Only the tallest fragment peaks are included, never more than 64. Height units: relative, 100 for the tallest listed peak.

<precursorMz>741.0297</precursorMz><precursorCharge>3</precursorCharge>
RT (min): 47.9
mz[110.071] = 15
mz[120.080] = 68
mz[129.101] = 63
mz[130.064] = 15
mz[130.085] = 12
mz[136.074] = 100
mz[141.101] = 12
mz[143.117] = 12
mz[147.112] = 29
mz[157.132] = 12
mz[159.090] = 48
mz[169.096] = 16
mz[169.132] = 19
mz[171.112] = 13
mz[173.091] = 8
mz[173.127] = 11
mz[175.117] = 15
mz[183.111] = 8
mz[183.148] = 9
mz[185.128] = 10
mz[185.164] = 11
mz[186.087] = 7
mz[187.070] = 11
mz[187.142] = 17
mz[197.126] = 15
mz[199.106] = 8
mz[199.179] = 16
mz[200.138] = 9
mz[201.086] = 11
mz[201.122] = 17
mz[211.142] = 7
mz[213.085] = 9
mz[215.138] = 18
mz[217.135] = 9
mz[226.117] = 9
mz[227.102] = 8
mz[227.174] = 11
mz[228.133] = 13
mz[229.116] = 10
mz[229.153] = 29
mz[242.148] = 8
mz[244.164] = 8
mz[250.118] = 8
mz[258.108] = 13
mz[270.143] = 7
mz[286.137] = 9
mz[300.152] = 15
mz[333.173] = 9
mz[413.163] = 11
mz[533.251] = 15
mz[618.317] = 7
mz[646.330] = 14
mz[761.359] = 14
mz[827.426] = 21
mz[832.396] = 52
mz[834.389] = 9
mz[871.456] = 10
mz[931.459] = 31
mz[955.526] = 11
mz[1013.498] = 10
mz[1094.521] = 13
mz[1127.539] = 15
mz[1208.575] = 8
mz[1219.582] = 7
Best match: IKAEQDAAWNYVADLAEGEK [confident]
Theoretical neutral mass: 2220.0699 Da | Backbone bonds with an ion: 10 of 19 | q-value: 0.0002 | Neutral mass: 2220.067 Da
Peak identities:
  147.11 y1
  333.17 y3
  533.25 y5
  646.33 y6
  761.36 y7
  832.40 y8
  931.46 y9
  1094.52 y10
  1208.58 y11
  827.43 b8
  1013.50 b9
  1127.54 b10
  129.10 y1-18
  130.09 y1-17
  130.06 y2-17(2+)
  258.11 internal DAA
  286.14 internal VAD
  300.15 internal ADL
  136.07 imm. Y
  159.09 imm. W

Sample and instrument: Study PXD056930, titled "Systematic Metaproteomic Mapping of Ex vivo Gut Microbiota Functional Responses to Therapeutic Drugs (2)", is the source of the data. The sample: organism: human gut metagenome; material: feces (ex vivo cultured gut microbiota). Enzymatic digestion was performed using trypsin. MS2 spectra: HCD, acquired on Orbitrap Exploris 480.